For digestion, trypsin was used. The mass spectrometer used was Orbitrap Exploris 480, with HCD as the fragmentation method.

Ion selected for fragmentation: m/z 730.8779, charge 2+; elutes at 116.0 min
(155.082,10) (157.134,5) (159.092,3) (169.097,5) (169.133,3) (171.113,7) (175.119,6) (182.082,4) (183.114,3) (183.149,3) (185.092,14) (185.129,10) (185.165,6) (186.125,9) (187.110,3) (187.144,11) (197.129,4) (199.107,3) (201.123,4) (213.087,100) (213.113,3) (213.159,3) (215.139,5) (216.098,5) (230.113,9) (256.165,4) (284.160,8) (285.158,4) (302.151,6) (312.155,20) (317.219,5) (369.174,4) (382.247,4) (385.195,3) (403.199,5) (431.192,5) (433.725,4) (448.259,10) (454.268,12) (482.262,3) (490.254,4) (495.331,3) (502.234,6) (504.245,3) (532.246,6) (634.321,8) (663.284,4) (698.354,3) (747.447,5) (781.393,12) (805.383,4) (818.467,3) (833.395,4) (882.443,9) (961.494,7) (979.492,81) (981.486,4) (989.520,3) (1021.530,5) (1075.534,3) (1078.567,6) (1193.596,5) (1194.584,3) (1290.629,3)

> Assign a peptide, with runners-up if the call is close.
{"GLPDVPTFGEMGLK": 0.99}

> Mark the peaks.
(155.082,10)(?) (157.134,5)(?) (159.092,3)(?) (169.097,5)(?) (169.133,3)(?) (171.113,7)(b2) (175.119,6)(?) (182.082,4)(?) (183.114,3)(?) (183.149,3)(?) (185.092,14)(?) (185.129,10)(?) (185.165,6)(?) (186.125,9)(?) (187.110,3)(?) (187.144,11)(?) (197.129,4)(?) (199.107,3)(?) (201.123,4)(?) (213.087,100)(?) (213.113,3)(?) (213.159,3)(?) (215.139,5)(?) (216.098,5)(?) (230.113,9)(?) (256.165,4)(?) (284.160,8)(?) (285.158,4)(?) (302.151,6)(?) (312.155,20)(int PDV) (317.219,5)(y3) (369.174,4)(?) (382.247,4)(?) (385.195,3)(?) (403.199,5)(int PTFG) (431.192,5)(?) (433.725,4)(?) (448.259,10)(y4) (454.268,12)(a5) (482.262,3)(b5) (490.254,4)(y9^2) (495.331,3)(?) (502.234,6)(?) (504.245,3)(?) (532.246,6)(?) (634.321,8)(y6) (663.284,4)(int PTFGEM) (698.354,3)(?) (747.447,5)(?) (781.393,12)(y7) (805.383,4)(?) (818.467,3)(?) (833.395,4)(?) (882.443,9)(y8) (961.494,7)(y9-18) (979.492,81)(y9) (981.486,4)(?) (989.520,3)(?) (1021.530,5)(?) (1075.534,3)(?) (1078.567,6)(y10) (1193.596,5)(y11) (1194.584,3)(?) (1290.629,3)(y12)

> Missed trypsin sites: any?
Missed sites: 0.

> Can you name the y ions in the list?
y3, y4, y6, y7, y8, y9, y10, y11 and y12.

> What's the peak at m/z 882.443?
It is y8 at m/z 882.443: the last 8 residues (TFGEMGLK), charge 1+.